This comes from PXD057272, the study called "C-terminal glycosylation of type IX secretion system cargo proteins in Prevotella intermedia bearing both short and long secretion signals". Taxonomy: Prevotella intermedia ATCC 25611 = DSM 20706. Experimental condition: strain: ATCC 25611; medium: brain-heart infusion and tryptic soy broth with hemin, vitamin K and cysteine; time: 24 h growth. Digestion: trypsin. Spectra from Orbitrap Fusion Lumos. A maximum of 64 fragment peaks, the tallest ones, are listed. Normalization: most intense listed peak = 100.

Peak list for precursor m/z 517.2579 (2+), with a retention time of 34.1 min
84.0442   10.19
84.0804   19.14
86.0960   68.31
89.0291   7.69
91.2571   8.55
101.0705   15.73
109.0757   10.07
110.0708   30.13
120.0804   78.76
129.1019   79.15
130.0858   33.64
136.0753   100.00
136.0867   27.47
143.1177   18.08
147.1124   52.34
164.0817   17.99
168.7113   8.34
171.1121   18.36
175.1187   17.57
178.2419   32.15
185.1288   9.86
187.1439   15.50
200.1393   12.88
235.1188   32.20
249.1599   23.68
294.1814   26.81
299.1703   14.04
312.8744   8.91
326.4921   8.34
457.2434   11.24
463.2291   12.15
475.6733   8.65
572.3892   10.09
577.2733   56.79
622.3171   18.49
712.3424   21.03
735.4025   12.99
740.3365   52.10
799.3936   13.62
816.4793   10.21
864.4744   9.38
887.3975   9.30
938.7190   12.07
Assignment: [Delta:H(2)C(2)]-HAIDNYFK, high
PTMs: an acetaldehyde adduct on the N-terminus; Theoretical neutral mass: 1032.5029 Da; Precursor error: -1.6 ppm; Intensity explained: 71%; Cleavages seen: 6 of 7; Observed mass: 1032.501 Da; Stretches of unproven order: I3-D4
Interpreted peaks: immonium K-NH3 = 84.0804; immonium L/I = 86.0960; immonium H = 110.0708; immonium F = 120.0804; y1-H2O = 129.1019; y1-NH3 = 130.0858; immonium Y = 136.0753; a1 = 136.0867; y1 = 147.1124; b1 = 164.0817; int AI = 185.1288; b2 = 235.1188; y2 = 294.1814; y3 = 457.2434; b4 = 463.2291; b5 = 577.2733; a6 = 712.3424; b6 = 740.3365; y6 = 799.3936; b7 = 887.3975